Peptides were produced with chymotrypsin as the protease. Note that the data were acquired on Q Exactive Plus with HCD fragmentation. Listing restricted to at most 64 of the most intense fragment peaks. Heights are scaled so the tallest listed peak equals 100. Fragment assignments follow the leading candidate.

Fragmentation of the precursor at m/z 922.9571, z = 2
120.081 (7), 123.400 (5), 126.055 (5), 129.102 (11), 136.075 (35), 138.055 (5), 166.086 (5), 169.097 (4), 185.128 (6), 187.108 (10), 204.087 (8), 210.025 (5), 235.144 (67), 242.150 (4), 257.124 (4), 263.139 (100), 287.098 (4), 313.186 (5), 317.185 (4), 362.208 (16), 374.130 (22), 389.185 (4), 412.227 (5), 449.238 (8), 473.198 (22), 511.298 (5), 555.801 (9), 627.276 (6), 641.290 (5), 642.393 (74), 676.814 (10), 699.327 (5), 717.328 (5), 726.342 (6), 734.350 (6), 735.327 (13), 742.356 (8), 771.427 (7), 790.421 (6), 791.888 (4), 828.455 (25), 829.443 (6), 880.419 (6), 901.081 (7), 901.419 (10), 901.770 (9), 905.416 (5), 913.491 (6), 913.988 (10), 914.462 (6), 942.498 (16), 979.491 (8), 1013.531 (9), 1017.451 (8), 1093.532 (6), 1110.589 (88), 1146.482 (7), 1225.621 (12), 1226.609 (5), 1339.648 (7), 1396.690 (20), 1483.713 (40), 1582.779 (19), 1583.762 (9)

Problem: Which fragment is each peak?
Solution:
642.393 → y6
771.427 → y7
828.455 → y8
942.498 → y9
1013.531 → y10
1110.589 → y11
555.801 → y11 2+
1225.621 → y12
1339.648 → y13
1396.690 → y14
1483.713 → y15
742.356 → y15 2+
1582.779 → y16
791.888 → y16 2+
263.139 → b2
362.208 → b3
449.238 → b4
735.327 → b7
1017.451 → b10
717.328 → b7-H2O
235.144 → a2
914.462 → precursor-NH3 2+
169.097 → internal PA
187.108 → internal VS
287.098 → internal GND
374.130 → internal SGND
412.227 → internal PSRA
511.298 → internal PSRAV
136.075 → imm(Y)

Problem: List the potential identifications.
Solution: YVVSGNDPANGEPSRAVL (99%)

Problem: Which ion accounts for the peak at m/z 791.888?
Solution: It is y16 2+ at m/z 791.888: the last 16 residues (VSGNDPANGEPSRAVL), charge 2+.

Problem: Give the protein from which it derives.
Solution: Microtubule-associated protein 1A (MAP1A, P78559), residues 2720 to 2737.

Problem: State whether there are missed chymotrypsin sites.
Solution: Cleavage was missed after Y1, for a total of 1.